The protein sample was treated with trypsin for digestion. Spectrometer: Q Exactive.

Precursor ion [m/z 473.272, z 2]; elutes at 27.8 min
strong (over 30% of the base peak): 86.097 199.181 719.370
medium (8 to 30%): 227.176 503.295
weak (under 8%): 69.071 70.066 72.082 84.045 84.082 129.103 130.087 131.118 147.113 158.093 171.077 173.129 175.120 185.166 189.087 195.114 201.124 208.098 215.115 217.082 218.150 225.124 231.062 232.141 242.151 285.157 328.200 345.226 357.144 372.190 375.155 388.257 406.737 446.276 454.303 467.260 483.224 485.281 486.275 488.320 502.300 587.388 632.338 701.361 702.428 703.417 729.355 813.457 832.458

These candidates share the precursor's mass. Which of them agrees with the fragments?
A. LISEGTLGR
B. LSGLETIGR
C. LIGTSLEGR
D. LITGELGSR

A: LISEGTLGR.

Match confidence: near certain, 99%
Peak annotations: Imm-E-H2O at 84.045 | Imm-L/I at 86.097 | y1-NH3 at 158.093 | int(IS-CO) at 173.129 | y1 at 175.120 | int(SE-CO) at 189.087 | a2 at 199.181 | int(IS) at 201.124 | y2-NH3 at 215.115 | int(SE) at 217.082 | b2 at 227.176 | y2 at 232.141 | y3-NH3 at 328.200 | y3 at 345.226 | int(SEGT) at 375.155 | y4 at 446.276 | y5-H2O at 485.281 | y5 at 503.295 | y6 at 632.338 | y7-H2O at 701.361 | y7 at 719.370 | y8 at 832.458